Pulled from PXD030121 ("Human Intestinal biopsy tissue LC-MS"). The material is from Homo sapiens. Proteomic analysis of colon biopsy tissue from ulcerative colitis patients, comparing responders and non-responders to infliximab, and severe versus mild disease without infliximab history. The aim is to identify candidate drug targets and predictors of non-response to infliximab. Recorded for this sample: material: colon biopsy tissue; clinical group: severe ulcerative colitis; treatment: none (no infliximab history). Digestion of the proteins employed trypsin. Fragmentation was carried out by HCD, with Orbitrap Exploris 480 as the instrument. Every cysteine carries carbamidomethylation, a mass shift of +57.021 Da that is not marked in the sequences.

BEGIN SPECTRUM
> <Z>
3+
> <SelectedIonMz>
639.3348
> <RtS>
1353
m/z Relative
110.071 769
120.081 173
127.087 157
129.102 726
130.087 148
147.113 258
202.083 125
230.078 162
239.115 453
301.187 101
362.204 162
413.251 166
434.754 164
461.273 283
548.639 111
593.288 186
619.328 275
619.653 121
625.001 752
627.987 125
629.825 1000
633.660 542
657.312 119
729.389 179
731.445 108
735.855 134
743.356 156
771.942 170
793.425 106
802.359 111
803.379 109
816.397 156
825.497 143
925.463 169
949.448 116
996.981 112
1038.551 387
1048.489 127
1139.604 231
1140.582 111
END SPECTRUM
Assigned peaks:
147.113	y(1) +K
731.445	y(6)
434.754	y(7)²⁺ +H
729.389	y(12)²⁺
793.425	y(13)²⁺ +K
230.078	b(2) +ND
802.359	b(7)
1048.489	b(9) +FV
593.288	b(10)²⁺ +H
657.312	b(11)²⁺ +Q
743.356	b(13)²⁺ +TA
129.102	y(1)-H2O
130.087	y(1)-NH3
301.187	y(2)-NH3
202.083	a(2)
633.660	p-NH3³⁺
110.071	Imm-H
120.081	Imm-F
Proposed peptide: NDTKEDVFVHQTAIK(+43.01)K (0.90)
Mods: carbamylation on K15 | Intensity explained: 44% | Neutral mass: 1914.983 Da | Order not shown by the fragments: N1-D2, E5-V7, F8-V9, T12-A13, I14-K15